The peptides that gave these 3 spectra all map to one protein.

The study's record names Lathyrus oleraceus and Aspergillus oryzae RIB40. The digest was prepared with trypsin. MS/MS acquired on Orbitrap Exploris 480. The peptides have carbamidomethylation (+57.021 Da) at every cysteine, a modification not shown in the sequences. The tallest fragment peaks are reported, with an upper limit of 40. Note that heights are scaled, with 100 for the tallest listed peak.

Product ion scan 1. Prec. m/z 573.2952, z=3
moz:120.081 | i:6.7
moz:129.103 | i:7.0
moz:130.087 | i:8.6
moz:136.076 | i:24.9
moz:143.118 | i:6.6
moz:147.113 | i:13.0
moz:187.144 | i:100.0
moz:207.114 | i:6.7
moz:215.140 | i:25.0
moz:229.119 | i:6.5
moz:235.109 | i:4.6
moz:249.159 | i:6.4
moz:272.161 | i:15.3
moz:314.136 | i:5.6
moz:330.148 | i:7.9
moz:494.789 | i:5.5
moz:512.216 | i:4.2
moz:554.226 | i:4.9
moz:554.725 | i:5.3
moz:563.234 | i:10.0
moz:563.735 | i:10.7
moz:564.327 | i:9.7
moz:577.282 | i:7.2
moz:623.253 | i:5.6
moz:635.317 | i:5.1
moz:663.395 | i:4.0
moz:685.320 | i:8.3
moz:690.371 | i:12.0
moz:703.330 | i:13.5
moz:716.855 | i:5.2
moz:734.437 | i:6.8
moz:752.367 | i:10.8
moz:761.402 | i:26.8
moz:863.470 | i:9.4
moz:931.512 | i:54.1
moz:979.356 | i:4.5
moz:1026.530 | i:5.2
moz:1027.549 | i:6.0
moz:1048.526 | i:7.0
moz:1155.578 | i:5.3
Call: TIAYNEYEAVFNRK (0.90)
Peak identities: 120.081 F immonium, 129.103 y1-H2O, 130.087 y1-NH3, 136.076 Y immonium, 147.113 y1, 187.144 a2, 207.114 internal AY-CO, 215.140 b2, 235.109 internal AY, 564.327 y4, 635.317 y10++, 663.395 y5, 716.855 y11++, 734.437 y6, 752.367 y12++, 863.470 y7, 1026.530 y8, 1155.578 y9

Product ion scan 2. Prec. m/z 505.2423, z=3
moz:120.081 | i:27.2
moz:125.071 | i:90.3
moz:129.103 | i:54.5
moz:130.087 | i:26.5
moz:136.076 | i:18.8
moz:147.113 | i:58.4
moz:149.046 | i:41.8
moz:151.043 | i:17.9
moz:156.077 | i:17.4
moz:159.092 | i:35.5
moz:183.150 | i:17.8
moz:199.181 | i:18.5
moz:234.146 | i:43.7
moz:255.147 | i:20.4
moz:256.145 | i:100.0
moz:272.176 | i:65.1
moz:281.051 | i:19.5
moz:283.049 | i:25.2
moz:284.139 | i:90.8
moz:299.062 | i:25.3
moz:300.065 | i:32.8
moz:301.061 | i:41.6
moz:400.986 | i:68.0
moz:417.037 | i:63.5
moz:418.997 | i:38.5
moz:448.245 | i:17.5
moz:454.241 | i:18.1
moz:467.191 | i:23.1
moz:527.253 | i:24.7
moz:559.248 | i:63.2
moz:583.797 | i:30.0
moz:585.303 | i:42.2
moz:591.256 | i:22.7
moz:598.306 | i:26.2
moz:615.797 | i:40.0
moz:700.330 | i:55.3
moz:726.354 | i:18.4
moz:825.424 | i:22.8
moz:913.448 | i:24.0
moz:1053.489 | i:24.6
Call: PWLGM[Oxidation]NVDHDVSK (0.99)
Peak identities: 129.103 y1-H2O, 130.087 y1-NH3, 147.113 y1, 159.092 W immonium, 234.146 y2, 256.145 a2, 284.139 b2, 448.245 y4, 454.241 b4, 467.191 internal VDHD, 527.253 y10-CH4SO++, 559.248 y10++, 583.797 y11-CH4SO++, 585.303 y5, 591.256 b10++, 615.797 y11++, 700.330 y6, 913.448 y8

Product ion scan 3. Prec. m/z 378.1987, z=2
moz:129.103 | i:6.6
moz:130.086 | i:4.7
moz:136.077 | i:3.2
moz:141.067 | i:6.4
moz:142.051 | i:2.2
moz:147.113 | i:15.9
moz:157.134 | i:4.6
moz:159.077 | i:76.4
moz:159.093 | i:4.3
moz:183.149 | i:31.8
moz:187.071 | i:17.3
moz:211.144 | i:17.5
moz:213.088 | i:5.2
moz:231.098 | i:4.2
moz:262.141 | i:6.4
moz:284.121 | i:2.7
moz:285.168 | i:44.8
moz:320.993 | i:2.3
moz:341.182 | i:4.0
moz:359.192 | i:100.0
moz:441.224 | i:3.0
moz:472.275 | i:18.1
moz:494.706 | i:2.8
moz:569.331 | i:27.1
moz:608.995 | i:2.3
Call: DAPLPDK (0.99)
Peak identities: 129.103 y1-H2O, 130.086 y1-NH3, 147.113 y1, 159.077 a2, 183.149 internal PL-CO, 187.071 b2, 211.144 internal PL, 213.088 internal PD, 262.141 y2, 284.121 b3, 285.168 y5++, 341.182 y3-H2O, 359.192 y3, 472.275 y4, 569.331 y5

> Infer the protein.
DNA, SC005 (AO090005000386, Q2USK9, Aspergillus oryzae).

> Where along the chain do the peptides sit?
DAPLPDK (34-40), PWLGMNVDHDVSK (129-141), TIAYNEYEAVFNRK (241-254).

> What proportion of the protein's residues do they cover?
34 of its 284 residues (12%).